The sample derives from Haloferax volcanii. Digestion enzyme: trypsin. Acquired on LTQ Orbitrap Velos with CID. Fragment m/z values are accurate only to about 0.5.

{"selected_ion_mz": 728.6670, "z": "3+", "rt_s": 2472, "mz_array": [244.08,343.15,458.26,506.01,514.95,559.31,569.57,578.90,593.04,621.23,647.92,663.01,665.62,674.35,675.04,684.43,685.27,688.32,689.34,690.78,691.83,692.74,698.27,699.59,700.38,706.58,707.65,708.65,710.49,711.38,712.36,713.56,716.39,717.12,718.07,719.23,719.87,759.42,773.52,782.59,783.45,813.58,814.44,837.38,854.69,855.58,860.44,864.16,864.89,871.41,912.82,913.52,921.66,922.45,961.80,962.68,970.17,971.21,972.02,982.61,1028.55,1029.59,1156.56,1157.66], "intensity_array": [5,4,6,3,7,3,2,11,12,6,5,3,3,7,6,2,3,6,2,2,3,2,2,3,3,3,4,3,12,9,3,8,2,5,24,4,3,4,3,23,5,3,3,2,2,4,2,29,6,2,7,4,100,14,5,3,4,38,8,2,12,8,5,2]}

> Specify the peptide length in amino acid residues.
Peptide length = 20 residues.

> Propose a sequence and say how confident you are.
DGAVDYESYRPATAETPDAR [0.99]

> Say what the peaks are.
y(16)++ = 921.66, y(17)++ = 971.21, y(15)++ or b(16)++ = 864.16, y(13)++ = 718.07, y(14)++ = 782.59, y(11)++ = 593.04, y(10)+ = 1028.55, b(10)++ = 578.90, b(13)++ = 713.56, y(10)+ isotope = 1029.59, y(12)++ = 674.35, y(10)++ = 514.95, y(6)+ = 688.32, b(6)+ = 621.23, b(3)+ = 244.08, b(10)+ = 1156.56, y(7)+ = 759.42, y(5)+ = 559.31, y(6)+ isotope = 689.34, b(10)+ isotope = 1157.66, y(8)+ = 860.44, b(8)+ = 837.38

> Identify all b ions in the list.
b3, b6, b8, b10 and b13.

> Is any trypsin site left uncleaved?
No site was missed.

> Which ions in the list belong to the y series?
y5, y6, y7, y8, y10, y11, y12, y13, y14, y16 and y17.

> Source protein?
DUF2071 domain-containing protein (JK351_10275, A0A8T5C158), residues 117 to 136 (not unique: other genes encoding it, 1).